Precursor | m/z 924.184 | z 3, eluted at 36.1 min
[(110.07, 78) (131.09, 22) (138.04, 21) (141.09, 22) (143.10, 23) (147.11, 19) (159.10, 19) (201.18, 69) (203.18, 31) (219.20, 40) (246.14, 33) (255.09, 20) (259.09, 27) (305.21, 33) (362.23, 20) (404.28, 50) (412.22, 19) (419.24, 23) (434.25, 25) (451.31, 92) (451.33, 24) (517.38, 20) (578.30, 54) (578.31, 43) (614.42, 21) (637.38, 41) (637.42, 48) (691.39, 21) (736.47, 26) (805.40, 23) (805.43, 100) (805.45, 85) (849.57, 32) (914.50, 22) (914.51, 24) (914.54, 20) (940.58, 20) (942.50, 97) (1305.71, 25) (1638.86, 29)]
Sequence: (+304.21)-GTDLNHPLNSLGNGNILVWK(+304.21) (prob. 0.90)
Calculated mass: 2769.5387 Da
Bond coverage: 7 of 19
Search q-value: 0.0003
From protein: NAD(P)-binding domain-containing protein (Ahy_A04g019770, A0A445DGI7)
Residues: 200-219
Species: Arachis hypogaea
Precursor neutral mass: 2769.530 Da
Ion assignments:
[(110.07, 78)(imm H) (131.09, 22)(n/a) (138.04, 21)(n/a) (141.09, 22)(n/a) (143.10, 23)(n/a) (147.11, 19)(n/a) (159.10, 19)(n/a) (201.18, 69)(n/a) (203.18, 31)(n/a) (219.20, 40)(n/a) (246.14, 33)(n/a) (255.09, 20)(n/a) (259.09, 27)(n/a) (305.21, 33)(intact tag) (362.23, 20)(b1) (404.28, 50)(n/a) (412.22, 19)(n/a) (419.24, 23)(n/a) (434.25, 25)(n/a) (451.31, 92)(y1) (451.33, 24)(n/a) (517.38, 20)(n/a) (578.30, 54)(n/a) (578.31, 43)(b3) (614.42, 21)(n/a) (637.38, 41)(n/a) (637.42, 48)(n/a) (691.39, 21)(b4) (736.47, 26)(y3) (805.40, 23)(n/a) (805.43, 100)(b5) (805.45, 85)(n/a) (849.57, 32)(n/a) (914.50, 22)(a6) (914.51, 24)(n/a) (914.54, 20)(n/a) (940.58, 20)(n/a) (942.50, 97)(b6) (1305.71, 25)(n/a) (1638.86, 29)(n/a)]

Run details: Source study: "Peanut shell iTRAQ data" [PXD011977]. The analysed material came from Arachis hypogaea. Recorded for this sample: run type: fraction series; material: shell; extract: high-pH reversed-phase peptide fraction; itraq channels: mixed treatment conditions. Digestion of the proteins employed trypsin. The instrument in this experiment was TripleTOF 5600.